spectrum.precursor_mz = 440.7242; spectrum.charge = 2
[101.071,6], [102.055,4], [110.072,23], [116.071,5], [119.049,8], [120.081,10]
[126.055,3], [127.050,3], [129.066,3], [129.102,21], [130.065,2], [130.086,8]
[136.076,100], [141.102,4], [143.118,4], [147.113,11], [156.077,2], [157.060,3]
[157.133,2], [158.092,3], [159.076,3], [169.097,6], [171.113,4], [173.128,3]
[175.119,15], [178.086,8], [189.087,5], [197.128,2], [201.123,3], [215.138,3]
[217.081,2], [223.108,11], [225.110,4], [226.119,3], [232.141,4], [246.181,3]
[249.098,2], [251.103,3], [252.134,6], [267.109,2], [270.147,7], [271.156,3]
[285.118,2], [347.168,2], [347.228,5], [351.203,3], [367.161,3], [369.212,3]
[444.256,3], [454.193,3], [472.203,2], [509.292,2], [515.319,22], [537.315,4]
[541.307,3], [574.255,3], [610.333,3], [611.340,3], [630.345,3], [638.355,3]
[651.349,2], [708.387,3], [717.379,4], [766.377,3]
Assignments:
- 129.102: y1-H2O
- 130.086: y1-NH3
- 136.076: Y immonium
- 141.102: int. PA-CO
- 147.113: y1
- 169.097: int. PA
- 201.123: y4-NH3++
- 223.108: a2
- 246.181: y2
- 251.103: b2
- 347.228: y3
- 369.212: int. PATV
- 515.319: y5
- 630.345: y6
- 717.379: y7
Candidates: {"YSDPATVK": "confident"}
Chemical formula: C39H61N9O14
Precursor error: +0.1 ppm
Bonds covered: 6 of 7
Protein: Photosystem II CP47 reaction center protein (psbB, P56777)
Position in protein: 411-418
Taxon: Arabidopsis thaliana
Stretches of unproven order: P4-A5

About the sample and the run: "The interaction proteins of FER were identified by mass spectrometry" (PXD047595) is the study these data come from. This sample is of Arabidopsis thaliana origin. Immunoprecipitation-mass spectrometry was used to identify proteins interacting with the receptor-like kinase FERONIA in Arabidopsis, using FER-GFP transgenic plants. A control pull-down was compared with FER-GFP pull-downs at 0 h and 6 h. Sample details: genotype: FER-GFP transgenic; treatment: FER-GFP pull-down. Cleaved with trypsin. Instrument and fragmentation method: Q Exactive Plus, HCD.